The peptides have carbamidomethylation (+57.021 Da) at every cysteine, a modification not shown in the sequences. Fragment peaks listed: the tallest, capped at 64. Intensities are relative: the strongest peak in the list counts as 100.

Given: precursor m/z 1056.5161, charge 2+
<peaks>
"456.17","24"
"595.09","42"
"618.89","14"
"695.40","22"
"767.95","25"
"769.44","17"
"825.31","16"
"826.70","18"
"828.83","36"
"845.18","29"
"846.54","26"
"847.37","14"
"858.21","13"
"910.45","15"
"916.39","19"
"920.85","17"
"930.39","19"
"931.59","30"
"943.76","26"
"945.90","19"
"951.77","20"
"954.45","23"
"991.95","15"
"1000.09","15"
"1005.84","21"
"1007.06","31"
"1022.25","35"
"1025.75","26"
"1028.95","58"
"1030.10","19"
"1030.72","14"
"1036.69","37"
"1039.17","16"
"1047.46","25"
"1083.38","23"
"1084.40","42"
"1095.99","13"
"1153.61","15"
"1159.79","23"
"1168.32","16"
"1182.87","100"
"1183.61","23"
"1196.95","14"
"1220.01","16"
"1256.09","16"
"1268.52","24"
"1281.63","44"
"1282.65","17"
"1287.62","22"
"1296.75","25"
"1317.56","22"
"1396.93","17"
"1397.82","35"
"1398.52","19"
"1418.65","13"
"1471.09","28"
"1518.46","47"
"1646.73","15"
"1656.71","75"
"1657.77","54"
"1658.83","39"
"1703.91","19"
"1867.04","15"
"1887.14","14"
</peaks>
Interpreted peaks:
y5	595.09
y7	825.31
y8	954.45
y9	1083.38
y11	1281.63
y14	1656.71
y14^2+	828.83
y17^2+	1000.09
b4	456.17
b8	930.39
b11	1287.62
b12	1418.65
b14	1646.73
prec-H2O^2+	1047.46
y11 iso1	1282.65
y14 iso1	1657.77
Potential peptides: {"LINDPYDVVEEMVEGYVK": "very strong, 99%"}
Elemental formula: C95H146N20O32S | Calculated monoisotopic mass: 2111.0133 Da | Precursor error: +2.1 ppm | Intensity explained: 28% | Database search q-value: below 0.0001

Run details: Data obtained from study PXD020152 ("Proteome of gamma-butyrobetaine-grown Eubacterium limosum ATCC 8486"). Sample origin: Eubacterium limosum. Experimental condition: strain: ATCC 8486; genome: CP019962.1; material: cells; treatment: gamma-butyrobetaine as growth substrate; dose: 50 mM; medium: defined anaerobic low salt medium. Proteins were cut into peptides with trypsin. What were the spectra measured on? Orbitrap Fusion. Fragment masses are of low resolution, good to about 0.5 m/z.